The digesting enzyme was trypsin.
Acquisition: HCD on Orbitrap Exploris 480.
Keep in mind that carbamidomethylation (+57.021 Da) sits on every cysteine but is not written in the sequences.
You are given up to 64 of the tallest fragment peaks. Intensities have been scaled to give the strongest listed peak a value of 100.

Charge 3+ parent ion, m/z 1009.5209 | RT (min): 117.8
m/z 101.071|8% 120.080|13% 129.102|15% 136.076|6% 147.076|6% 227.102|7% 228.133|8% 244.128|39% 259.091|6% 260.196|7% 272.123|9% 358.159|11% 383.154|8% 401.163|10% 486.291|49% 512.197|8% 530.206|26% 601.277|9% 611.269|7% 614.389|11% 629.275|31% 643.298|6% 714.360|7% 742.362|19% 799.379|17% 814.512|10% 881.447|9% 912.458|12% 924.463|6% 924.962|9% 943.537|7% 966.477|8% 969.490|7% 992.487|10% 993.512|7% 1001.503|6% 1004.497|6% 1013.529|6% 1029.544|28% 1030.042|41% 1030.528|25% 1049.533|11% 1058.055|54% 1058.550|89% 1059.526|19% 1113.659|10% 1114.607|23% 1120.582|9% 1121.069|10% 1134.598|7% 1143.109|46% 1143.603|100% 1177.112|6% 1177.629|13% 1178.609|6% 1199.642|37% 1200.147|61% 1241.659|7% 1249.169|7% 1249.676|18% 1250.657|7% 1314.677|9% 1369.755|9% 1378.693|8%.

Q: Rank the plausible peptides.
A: N[Deamidated]GVEEVLGLGPLSDFEQQGLESLKPELK (prob. 98%)

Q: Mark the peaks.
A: imm Q = 101.071, imm F = 120.080, y1-H2O = 129.102, internal-PE = 227.102, internal-GLG = 228.133, a3 = 244.128, internal-EE = 259.091, y2 = 260.196, b3 = 272.123, internal-VEE = 358.159, b4-H2O = 383.154, b4 = 401.163, y4 = 486.291, b5-H2O = 512.197, b5 = 530.206, a6 = 601.277, b6-H2O = 611.269, y5 = 614.389, b6 = 629.275, a7 = 714.360, b7 = 742.362, b8 = 799.379, y7 = 814.512, b9 = 912.458, y16++ = 924.463, y16++ 13C = 924.962, y8 = 943.537, b10 = 969.490, y18++ = 1029.544, y18++ 13C = 1030.042, b11-NH3 = 1049.533, y19++ = 1058.055, y19++ 13C = 1058.550, y10 = 1113.659, y20++ = 1114.607, y21-NH3++ = 1134.598, y21++ = 1143.109, y21++ 13C = 1143.603, y22++ = 1199.642, y22++ 13C = 1200.147, y23++ = 1249.169, y23++ 13C = 1249.676, y12 = 1369.755

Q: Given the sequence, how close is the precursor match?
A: The calculated m/z equals 1009.5238; accordingly, the error equals -2.9 ppm.